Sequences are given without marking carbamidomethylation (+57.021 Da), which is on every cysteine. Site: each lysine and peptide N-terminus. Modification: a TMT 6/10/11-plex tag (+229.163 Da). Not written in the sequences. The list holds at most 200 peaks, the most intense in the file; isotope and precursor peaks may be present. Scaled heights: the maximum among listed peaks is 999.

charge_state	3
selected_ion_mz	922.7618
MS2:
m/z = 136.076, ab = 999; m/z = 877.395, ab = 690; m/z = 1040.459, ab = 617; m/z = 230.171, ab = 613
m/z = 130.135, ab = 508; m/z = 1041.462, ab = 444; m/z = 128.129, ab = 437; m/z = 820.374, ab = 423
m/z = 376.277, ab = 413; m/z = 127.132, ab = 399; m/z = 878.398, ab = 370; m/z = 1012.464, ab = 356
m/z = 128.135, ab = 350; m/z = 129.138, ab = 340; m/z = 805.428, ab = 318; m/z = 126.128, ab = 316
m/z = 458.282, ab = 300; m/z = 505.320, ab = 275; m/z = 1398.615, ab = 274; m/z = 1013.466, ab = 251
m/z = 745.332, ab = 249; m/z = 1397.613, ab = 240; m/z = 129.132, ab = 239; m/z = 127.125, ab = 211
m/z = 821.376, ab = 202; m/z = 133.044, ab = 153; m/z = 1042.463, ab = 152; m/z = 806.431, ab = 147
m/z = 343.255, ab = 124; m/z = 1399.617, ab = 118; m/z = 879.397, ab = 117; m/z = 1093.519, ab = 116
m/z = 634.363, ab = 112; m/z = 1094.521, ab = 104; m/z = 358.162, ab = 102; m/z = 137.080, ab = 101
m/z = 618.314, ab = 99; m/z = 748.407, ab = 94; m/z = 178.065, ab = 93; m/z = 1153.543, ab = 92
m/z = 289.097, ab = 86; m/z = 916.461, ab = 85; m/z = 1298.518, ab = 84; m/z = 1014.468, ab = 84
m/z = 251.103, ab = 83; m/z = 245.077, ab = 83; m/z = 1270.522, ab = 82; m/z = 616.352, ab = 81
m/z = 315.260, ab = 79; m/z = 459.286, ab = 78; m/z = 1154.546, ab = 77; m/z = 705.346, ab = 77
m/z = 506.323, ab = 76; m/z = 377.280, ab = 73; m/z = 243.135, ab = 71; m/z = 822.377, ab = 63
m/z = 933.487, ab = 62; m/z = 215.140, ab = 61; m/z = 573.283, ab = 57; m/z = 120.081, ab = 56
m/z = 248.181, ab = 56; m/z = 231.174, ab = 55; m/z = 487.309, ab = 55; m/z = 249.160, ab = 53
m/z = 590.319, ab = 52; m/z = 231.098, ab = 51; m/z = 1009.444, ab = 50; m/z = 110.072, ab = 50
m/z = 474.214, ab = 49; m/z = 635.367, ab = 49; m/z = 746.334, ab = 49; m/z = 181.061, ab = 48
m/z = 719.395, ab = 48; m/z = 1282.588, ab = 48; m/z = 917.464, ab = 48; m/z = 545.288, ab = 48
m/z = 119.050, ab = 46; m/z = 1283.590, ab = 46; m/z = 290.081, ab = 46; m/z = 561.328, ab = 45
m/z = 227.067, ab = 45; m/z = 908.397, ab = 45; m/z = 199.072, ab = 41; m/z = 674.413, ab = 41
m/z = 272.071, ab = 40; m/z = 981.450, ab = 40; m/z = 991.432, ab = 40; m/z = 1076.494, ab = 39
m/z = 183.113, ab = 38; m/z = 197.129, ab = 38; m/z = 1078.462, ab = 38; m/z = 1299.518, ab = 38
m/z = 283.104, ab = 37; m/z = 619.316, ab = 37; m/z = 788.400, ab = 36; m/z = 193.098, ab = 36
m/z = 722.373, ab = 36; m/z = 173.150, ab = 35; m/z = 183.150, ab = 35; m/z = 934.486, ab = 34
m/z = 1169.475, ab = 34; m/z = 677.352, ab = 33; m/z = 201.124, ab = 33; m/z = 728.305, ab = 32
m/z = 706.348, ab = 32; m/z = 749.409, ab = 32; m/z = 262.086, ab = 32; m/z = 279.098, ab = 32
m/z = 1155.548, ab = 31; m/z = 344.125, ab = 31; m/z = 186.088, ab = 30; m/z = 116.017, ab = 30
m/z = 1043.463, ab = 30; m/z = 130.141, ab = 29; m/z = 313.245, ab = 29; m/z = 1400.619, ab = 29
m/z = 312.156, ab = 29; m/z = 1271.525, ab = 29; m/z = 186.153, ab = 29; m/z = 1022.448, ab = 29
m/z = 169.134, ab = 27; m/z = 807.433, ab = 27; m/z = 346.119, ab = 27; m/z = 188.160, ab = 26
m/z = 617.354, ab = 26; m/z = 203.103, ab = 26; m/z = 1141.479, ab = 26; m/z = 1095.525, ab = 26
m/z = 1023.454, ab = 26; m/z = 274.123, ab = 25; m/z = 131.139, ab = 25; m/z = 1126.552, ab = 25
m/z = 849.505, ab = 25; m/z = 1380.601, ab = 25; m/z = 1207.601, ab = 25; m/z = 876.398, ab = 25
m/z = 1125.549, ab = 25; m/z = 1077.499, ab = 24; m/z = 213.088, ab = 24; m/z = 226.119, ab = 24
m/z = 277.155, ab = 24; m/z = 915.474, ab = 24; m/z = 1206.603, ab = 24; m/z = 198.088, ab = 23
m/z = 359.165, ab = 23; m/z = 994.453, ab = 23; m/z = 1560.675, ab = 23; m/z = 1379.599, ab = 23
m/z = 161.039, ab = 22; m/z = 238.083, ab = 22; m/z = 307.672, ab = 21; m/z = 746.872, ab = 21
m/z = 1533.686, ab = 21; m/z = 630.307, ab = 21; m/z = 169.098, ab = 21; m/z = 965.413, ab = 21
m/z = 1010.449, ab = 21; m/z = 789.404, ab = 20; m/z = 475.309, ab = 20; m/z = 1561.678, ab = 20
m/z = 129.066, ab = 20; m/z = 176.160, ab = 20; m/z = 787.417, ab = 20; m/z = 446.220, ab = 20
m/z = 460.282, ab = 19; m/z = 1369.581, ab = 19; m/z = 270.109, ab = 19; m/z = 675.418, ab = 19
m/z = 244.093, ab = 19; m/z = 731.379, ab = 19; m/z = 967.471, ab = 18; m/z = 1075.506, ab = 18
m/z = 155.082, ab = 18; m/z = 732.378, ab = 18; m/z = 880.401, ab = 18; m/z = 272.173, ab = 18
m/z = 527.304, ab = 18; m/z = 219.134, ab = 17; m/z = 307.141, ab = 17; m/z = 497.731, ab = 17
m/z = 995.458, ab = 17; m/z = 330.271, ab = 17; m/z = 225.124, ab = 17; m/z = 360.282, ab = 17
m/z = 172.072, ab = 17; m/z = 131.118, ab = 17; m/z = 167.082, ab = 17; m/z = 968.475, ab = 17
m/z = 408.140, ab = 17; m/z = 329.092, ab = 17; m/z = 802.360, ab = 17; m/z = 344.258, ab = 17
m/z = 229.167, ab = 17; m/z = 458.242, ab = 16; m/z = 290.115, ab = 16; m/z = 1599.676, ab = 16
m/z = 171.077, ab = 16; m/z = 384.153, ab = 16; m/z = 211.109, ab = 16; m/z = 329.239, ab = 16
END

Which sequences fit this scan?
IN[Deamidated]CSDGYIEDYICQGNEEK
Confidence: secure

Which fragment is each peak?
m/z 376.28: y1
m/z 505.32: y2
m/z 634.36: y3
m/z 748.41: y4
m/z 805.43: y5
m/z 933.49: y6
m/z 1093.52: y7
m/z 1206.60: y8
m/z 343.26: b1
m/z 458.28: b2
m/z 618.31: b3
m/z 705.35: b4
m/z 820.37: b5
m/z 877.40: b6
m/z 1040.46: b7
m/z 1153.54: b8
m/z 1282.59: b9
m/z 1397.61: b10
m/z 1560.68: b11
m/z 487.31: y2-18
m/z 616.35: y3-18
m/z 731.38: y4-17
m/z 787.42: y5-18
m/z 788.40: y5-17
m/z 915.47: y6-18
m/z 916.46: y6-17
m/z 458.24: y6-18^2
m/z 1075.51: y7-18
m/z 1076.49: y7-17
m/z 802.36: b5-18
m/z 1022.45: b7-18
m/z 1379.60: b10-18
m/z 315.26: a1
m/z 590.32: a3
m/z 677.35: a4
m/z 1012.46: a7
m/z 1125.55: a8
m/z 172.07: internal GN
m/z 186.09: internal QG
m/z 215.14: internal IE-28
m/z 225.12: internal IE-18
m/z 227.07: internal ED-18
m/z 243.14: internal IE
m/z 244.09: internal NE
m/z 245.08: internal ED
m/z 249.16: internal YI-28
m/z 251.10: internal DY-28
m/z 274.12: internal IC
m/z 277.16: internal YI
m/z 279.10: internal DY
m/z 289.10: internal CQ
m/z 346.12: internal CQG
m/z 358.16: internal IED
m/z 408.14: internal EDY
m/z 133.04: immonium C(cam)
m/z 136.08: immonium Y
m/z 230.17: cleaved tag
m/z 126.13: tag reporter
m/z 127.13: tag reporter
m/z 127.13: tag reporter
m/z 128.13: tag reporter
m/z 128.14: tag reporter
m/z 129.13: tag reporter
m/z 129.14: tag reporter
m/z 130.14: tag reporter
m/z 130.14: tag reporter
m/z 131.14: tag reporter
m/z 137.08: immonium Y isotope
m/z 231.17: cleaved tag isotope
m/z 344.26: b1 isotope
m/z 359.17: internal IED isotope
m/z 377.28: y1 isotope
m/z 459.29: b2 isotope
m/z 460.28: b2 2nd isotope
m/z 506.32: y2 isotope
m/z 617.35: y3-18 isotope
m/z 619.32: b3 isotope
m/z 635.37: y3 isotope
m/z 706.35: b4 isotope
m/z 749.41: y4 isotope
m/z 789.40: y5-17 isotope
m/z 806.43: y5 isotope
m/z 807.43: y5 2nd isotope
m/z 821.38: b5 isotope
m/z 822.38: b5 2nd isotope
m/z 878.40: b6 isotope
m/z 879.40: b6 2nd isotope
m/z 880.40: b6 3rd isotope
m/z 917.46: y6-17 isotope
m/z 934.49: y6 isotope
m/z 1013.47: a7 isotope
m/z 1014.47: a7 2nd isotope
m/z 1023.45: b7-18 isotope
m/z 1041.46: b7 isotope
m/z 1042.46: b7 2nd isotope
m/z 1043.46: b7 3rd isotope
m/z 1077.50: y7-17 isotope
m/z 1094.52: y7 isotope
m/z 1095.53: y7 2nd isotope
m/z 1126.55: a8 isotope
m/z 1154.55: b8 isotope
m/z 1155.55: b8 2nd isotope
m/z 1207.60: y8 isotope
m/z 1283.59: b9 isotope
m/z 1380.60: b10-18 isotope
m/z 1398.62: b10 isotope
m/z 1399.62: b10 2nd isotope
m/z 1400.62: b10 3rd isotope
m/z 1561.68: b11 isotope

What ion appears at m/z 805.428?
The peak at m/z 805.428 is the ion y5, which here means the last 5 residues (GNEEK), charge 1+.

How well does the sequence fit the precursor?
Expected m/z 922.7595; deviation +2.5 ppm.

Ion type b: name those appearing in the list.
b1, b2, b3, b4, b5, b6, b7, b8, b9, b10 and b11.

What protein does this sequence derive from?
Phospholipid phosphatase 1 (Plpp1, Q61469), residues 141 to 159.